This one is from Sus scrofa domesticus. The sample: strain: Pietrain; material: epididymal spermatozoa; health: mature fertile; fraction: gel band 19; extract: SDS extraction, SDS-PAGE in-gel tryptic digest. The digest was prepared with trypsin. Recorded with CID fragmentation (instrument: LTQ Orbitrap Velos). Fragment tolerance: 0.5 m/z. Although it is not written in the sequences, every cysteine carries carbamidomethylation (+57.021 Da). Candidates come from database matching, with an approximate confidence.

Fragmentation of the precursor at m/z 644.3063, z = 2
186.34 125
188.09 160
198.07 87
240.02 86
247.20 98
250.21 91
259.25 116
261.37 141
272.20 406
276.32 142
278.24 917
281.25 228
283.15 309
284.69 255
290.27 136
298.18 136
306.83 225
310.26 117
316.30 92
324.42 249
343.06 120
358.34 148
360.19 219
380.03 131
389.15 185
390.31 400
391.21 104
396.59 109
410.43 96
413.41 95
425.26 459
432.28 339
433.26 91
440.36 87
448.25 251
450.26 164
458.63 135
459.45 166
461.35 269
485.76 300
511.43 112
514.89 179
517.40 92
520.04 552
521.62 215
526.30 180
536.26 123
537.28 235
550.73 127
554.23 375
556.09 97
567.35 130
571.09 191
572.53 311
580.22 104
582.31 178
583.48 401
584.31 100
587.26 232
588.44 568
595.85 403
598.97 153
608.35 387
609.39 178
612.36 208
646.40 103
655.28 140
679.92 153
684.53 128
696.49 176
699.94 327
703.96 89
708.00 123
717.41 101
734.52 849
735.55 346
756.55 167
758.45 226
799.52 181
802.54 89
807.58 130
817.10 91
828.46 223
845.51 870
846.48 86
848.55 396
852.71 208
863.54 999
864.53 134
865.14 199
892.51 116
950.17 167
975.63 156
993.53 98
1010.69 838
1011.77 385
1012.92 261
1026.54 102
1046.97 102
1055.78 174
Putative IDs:
1) NM(diox)FETPFLTR (fairly confident)
Modified residues: dioxidation on M2 | Chemical formula: C57H86N14O18S | Theoretical neutral mass: 1286.5965 Da | Precursor neutral mass: 1286.598 Da
Ions assigned: y2 = 276.32, y6 = 734.52, y7 = 863.54, y7^2 = 432.28, y8 = 1010.69, b2 = 278.24, b3 = 425.26, b4 = 554.23, b5 = 655.28, y2-17 = 259.25, b4-17 = 537.28, a2 = 250.21, a4 = 526.30, b4-18 or y4 = 536.26, y6 iso1 = 735.55, y7 iso1 = 864.53, y8 iso1 = 1011.77